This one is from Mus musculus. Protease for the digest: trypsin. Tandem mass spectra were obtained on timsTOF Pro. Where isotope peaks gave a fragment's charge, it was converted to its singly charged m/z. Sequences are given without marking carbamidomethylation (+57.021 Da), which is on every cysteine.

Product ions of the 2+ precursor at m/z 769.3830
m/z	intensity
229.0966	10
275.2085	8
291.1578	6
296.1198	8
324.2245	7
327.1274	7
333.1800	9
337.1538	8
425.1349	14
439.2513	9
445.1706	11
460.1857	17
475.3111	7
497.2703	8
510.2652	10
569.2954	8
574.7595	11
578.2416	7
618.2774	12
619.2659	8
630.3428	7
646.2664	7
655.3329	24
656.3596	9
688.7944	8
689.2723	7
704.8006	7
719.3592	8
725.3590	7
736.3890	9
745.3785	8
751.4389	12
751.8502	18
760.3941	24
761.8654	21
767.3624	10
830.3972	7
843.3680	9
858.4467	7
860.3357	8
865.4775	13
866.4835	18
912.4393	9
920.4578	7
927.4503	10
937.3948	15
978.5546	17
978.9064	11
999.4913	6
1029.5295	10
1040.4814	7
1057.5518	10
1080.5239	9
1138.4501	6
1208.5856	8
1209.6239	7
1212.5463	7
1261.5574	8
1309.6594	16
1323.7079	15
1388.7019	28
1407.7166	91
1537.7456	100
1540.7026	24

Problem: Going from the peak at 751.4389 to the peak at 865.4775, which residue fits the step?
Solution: They sit 114.0386 apart, and that matches asparagine (N) (residue mass 114.0429).

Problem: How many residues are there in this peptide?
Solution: It has 13 residues.

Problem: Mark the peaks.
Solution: {"y2 +KK": 275.21, "y6": 751.44, "y7 +N": 865.48, "y8 +I": 978.55, "y11 +TDD": 1309.66, "y11 2+": 655.33, "b2 +MP": 229.10, "b4 +TD": 445.17, "y12-H2O": 1388.70, "precursor": 1537.75}

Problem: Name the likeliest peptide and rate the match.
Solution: {"MPTDDINFESLKK": 0.99}

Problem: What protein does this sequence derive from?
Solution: Protein disulfide-isomerase-like protein of the testis (Pdilt, Q9DAN1), residues 346 to 358.

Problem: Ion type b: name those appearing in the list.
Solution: b2 and b4.